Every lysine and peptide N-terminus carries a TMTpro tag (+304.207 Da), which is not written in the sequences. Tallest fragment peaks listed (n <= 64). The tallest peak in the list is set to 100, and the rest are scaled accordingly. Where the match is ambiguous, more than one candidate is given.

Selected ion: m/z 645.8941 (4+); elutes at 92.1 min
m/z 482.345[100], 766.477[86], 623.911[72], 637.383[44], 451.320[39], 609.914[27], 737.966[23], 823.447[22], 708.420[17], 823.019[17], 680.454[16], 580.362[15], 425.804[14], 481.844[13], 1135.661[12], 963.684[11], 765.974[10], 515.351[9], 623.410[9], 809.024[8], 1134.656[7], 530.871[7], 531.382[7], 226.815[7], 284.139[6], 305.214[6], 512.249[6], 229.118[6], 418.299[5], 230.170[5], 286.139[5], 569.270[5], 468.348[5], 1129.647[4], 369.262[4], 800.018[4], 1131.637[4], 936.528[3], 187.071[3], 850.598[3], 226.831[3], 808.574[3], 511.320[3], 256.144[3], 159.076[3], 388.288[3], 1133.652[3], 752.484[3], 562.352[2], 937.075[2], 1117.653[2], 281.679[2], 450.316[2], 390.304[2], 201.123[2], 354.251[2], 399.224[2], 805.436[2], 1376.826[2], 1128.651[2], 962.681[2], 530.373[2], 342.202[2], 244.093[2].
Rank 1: KLLPWIDGLLDAGEK [0.99]
Chemical formula: C102[13C]21H201N21[15N]6O31 | Precursor error: -1.4 ppm | Share of listed intensity explained: 77% | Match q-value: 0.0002 | Neutral mass: 2579.547 Da
Peak annotations: y(1) = 451.320 | y(2) = 580.362 | y(3) = 637.383 | y(4) = 708.420 | y(5) = 823.447 | y(6) = 936.528 | b(1)++ = 369.262 | b(2) = 850.598 | b(2)++ = 425.804 | b(3) = 963.684 | b(3)++ = 482.345 | b(4)++ = 530.871 | b(5)++ = 623.911 | b(6)++ = 680.454 | b(7)++ = 737.966 | b(8)++ = 766.477 | b(9)++ = 823.019 | b(11)++ = 937.075 | y(2)-H2O = 562.352 | y(2)-H2O++ = 281.679 | y(5)-H2O = 805.436 | int DA-CO = 159.076 | int DA = 187.071 | int ID-CO = 201.123 | int ID = 229.118 | int DAG = 244.093 | int PW-CO = 256.144 | int PW = 284.139 | int IDG = 286.139 | int LLD = 342.202 | int IDGL = 399.224 | int PWID = 512.249 | int PWIDG = 569.270 | tag ion = 305.214

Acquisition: Digestion of the proteins employed trypsin. The mass spectrometer used for acquisition was Orbitrap Fusion Lumos.